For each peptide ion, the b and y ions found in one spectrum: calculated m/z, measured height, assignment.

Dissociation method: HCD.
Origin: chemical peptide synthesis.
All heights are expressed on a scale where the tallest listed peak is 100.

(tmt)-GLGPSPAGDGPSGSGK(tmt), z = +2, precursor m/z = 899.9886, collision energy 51
287.192 100 b1
376.276 10 y1
400.276 38 b2
433.297 13 y2
457.297 40 b3
520.329 7 y3
554.350 3 b4
577.351 9 y4
641.382 10 b5
664.383 4 y5
761.435 5 y6
809.472 2 b7
818.457 9 y7
981.520 2 b9

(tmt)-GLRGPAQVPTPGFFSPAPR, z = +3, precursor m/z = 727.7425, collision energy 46
172.108 21 y3²⁺
175.119 85 y1
272.172 58 y2
278.692 30 b3²⁺
287.192 73 b1
307.203 12 b4²⁺
343.209 12 y3
355.729 9 b5²⁺
391.248 36 b6²⁺
400.276 85 b2
440.262 70 y4
455.277 100 b7²⁺
504.811 18 b8²⁺
527.294 33 y5
553.338 18 b9²⁺
556.377 33 b3
603.861 15 b10²⁺
652.388 6 b11²⁺
674.362 33 y6
680.899 12 b12²⁺
710.451 15 b5
781.488 73 b6
821.430 15 y7
878.452 39 y8
909.547 48 b7
975.505 45 y9
1008.615 12 b8
1173.605 21 y11
1206.716 9 b10

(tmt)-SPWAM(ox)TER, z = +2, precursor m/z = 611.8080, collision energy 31
175.119 63 y1
304.162 11 y2
317.202 100 b1
405.209 9 y3
453.711 8 y7²⁺
552.245 2 y4
600.334 26 b3
623.282 6 y5
671.371 50 b4
809.361 5 y6
818.407 21 b5
906.414 65 y7
919.455 8 b6
1048.497 23 b7

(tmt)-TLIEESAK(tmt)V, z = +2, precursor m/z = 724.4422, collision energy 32
331.218 64 b1
444.302 74 b2
475.344 26 y2
546.381 20 y3
557.386 62 b3
633.413 46 y4
665.903 100 b8²⁺
686.429 46 b4
762.456 45 y5
815.471 34 b5
891.498 62 y6
902.503 14 b6
973.540 13 b7
1004.583 41 y7
1117.667 32 y8

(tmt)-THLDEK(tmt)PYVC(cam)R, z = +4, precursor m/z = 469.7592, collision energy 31
175.119 9 y1
234.642 22 b2²⁺
291.184 8 b3²⁺
331.218 13 b1
335.150 5 y2
347.671 31 y5²⁺
348.698 51 b4²⁺
394.901 61 b6³⁺
413.219 24 b5²⁺
427.252 5 b7³⁺
434.218 14 y3
468.277 85 b2
470.253 84 y9³⁺
481.606 3 b8³⁺
514.629 1 b9³⁺
515.940 2 y10³⁺
526.300 25 y6²⁺
567.973 1 b10³⁺
590.821 46 y7²⁺
591.848 37 b6²⁺
597.281 18 y4
648.334 100 y8²⁺
694.334 79 y5
704.876 27 y9²⁺
721.906 2 b8²⁺
825.430 3 b5

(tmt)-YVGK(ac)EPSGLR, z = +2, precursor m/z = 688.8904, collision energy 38
175.119 100 y1
288.203 5 y2
345.224 10 y3
393.234 74 b1
424.739 2 b5²⁺
432.257 13 y4
492.302 27 b2
529.309 66 y5
549.323 10 b3
658.352 6 y6
719.429 18 b4
828.457 2 y7
848.472 18 b5
885.479 8 y8
984.547 6 y9